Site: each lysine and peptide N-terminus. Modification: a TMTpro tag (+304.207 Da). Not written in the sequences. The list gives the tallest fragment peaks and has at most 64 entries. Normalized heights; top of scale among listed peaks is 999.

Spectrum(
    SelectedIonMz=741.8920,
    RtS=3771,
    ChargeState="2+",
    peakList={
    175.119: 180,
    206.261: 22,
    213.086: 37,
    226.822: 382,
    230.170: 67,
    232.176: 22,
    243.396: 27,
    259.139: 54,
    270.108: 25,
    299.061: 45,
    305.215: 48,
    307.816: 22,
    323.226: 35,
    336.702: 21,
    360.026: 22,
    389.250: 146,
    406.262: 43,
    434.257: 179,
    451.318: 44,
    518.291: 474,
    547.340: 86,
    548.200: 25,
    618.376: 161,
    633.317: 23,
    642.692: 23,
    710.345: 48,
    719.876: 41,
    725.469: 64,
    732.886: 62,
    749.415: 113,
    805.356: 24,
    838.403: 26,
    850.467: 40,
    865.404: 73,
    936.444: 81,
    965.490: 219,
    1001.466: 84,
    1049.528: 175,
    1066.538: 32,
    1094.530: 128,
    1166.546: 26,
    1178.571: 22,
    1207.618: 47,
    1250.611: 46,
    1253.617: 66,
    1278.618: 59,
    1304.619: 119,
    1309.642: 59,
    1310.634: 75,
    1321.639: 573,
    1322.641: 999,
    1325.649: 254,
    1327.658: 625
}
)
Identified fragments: 175.119 (y1), 259.139 (y2-NH3), 305.215 (whole tag), 389.250 (y3), 406.262 (a1), 434.257 (b1), 518.291 (y4), 547.340 (b2), 618.376 (b3), 633.317 (y5), 732.886 (p-H2O(2+)), 749.415 (b4), 850.467 (b5), 865.404 (y7), 936.444 (y8), 965.490 (b6), 1049.528 (y9), 1066.538 (a7), 1094.530 (b7), 1207.618 (b8)
Best candidate: ELAMTDELTR
Estimated confidence: 0.99
PTMs: only the fixed ones; Theoretical neutral mass: 1481.7720 Da; Precursor mass error: -1.7 ppm; Matched intensity: 37%; Bonds covered: 9 of 9; Residues the ladder does not order: none

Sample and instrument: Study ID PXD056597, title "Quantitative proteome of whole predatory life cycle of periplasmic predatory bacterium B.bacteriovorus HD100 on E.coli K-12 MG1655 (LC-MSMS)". Sample species: Bdellovibrio bacteriovorus HD100. Experimental condition: strain: HD100 and K-12 MG1655; material: cell pellet; genotype: wild type; medium: Ca/HEPES buffer. Cleavage enzyme: trypsin. Instrument of acquisition: Orbitrap Fusion Lumos.